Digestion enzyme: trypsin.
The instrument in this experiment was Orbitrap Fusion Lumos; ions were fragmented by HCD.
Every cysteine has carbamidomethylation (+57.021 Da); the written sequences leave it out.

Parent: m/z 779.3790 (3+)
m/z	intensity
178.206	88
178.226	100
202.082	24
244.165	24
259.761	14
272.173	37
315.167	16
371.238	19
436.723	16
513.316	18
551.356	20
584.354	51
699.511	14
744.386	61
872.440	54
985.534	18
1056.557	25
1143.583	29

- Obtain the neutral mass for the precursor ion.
  Evaluating 3 × (m/z − 1.00728) gives 2335.115 Da.

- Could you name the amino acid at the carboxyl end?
  Arginine, i.e. R.

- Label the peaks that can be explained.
  - 744.39: y7
- 872.44: y8
- 584.35: y6
- 272.17: y2
- 1143.58: y11
- 1056.56: y10
- 202.08: b2
- 371.24: y3
- 513.32: y5
- 985.53: y9
- 436.72: y8²⁺
- 315.17: b3

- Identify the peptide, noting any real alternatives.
  SNLQNCSK(gg)FSAIQCAAAVPR
Match confidence: 99%